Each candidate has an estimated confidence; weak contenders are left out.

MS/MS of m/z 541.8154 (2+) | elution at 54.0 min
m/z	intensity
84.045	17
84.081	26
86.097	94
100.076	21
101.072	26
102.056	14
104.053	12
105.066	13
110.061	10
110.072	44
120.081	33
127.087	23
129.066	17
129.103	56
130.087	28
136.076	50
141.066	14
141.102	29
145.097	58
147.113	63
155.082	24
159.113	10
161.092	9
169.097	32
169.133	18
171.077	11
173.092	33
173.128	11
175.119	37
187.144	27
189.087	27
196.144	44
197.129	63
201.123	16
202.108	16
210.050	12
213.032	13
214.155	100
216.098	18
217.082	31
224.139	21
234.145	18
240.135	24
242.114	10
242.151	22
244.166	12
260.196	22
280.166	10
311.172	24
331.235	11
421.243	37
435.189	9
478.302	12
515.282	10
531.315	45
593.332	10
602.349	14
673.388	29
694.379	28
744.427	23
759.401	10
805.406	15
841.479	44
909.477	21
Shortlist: {"QLPAAAPTVSK": "confident"}
Chemical formula: C48H83N13O15
Precursor mass error: +2.8 ppm
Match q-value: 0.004
Source protein: NADH dehydrogenase [ubiquinone] 1 beta subcomplex subunit 9 (C16A3.5, Q18036)
Location: 153-163
Organism: Caenorhabditis elegans
Residues the ladder does not order: Q1-L2, P7-V9
Peak annotations: {"84.045": "Imm-Q-NH3", "84.081": "Imm-K-NH3", "86.097": "Imm-L/I", "101.072": "a1", "129.103": "y1-H2O", "130.087": "y1-NH3", "147.113": "y1", "214.155": "a2", "224.139": "b2-H2O", "234.145": "y2", "240.135": "int(PAA)", "242.151": "b2", "311.172": "int(PAAA)", "421.243": "y9^2", "531.315": "y5", "602.349": "y6", "673.388": "y7", "744.427": "y8", "841.479": "y9"}

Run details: Species in the dataset: Caenorhabditis elegans and Homo sapiens. Protease for the digest: trypsin. Fragmentation: HCD; instrument: Q Exactive HF.